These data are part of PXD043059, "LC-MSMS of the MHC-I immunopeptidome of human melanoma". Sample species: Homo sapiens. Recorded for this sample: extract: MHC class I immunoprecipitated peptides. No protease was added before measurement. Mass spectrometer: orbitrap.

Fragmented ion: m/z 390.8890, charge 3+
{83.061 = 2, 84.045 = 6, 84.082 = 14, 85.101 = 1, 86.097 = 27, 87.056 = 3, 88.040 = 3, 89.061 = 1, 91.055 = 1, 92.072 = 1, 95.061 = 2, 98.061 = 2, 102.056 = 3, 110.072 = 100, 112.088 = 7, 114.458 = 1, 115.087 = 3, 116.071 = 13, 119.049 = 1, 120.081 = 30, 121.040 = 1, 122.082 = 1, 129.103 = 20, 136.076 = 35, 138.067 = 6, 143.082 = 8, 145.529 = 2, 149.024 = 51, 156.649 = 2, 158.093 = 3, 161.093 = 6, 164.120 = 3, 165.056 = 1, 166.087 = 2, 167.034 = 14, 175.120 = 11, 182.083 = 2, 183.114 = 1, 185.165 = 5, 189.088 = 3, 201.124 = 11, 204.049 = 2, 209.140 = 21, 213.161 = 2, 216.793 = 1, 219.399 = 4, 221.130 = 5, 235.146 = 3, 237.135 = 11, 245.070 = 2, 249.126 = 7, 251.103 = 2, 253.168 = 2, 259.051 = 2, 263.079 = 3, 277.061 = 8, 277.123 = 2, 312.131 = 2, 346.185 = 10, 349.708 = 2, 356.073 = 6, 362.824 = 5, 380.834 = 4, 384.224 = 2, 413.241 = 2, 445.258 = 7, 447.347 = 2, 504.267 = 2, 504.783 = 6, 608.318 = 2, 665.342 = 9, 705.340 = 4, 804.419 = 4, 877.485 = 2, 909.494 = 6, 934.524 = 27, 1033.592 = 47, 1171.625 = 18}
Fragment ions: 175.120 = y1, 346.185 = y3, 445.258 = y4, 608.318 = y5, 665.342 = y6, 934.524 = y8, 1033.592 = y9, 237.135 = b2, 413.241 = b7^2, 158.093 = y1-NH3, 804.419 = y7-NH3, 209.140 = a2, 185.165 = internal VI-CO, 213.161 = internal VI, 86.097 = Imm-L/I, 87.056 = Imm-N, 110.072 = Imm-H, 112.088 = Imm-R-NH3, 136.076 = Imm-Y
Call: HVIRGYVGNR - high, 99%
Mods: none | Formula: C51H83N19O13 | Theoretical neutral mass: 1169.6418 Da | Matched intensity: 51% | Source protein: Pyridoxal kinase (PDXK, O00764) | Residues whose order the peaks leave open: I3-R4, G8-N9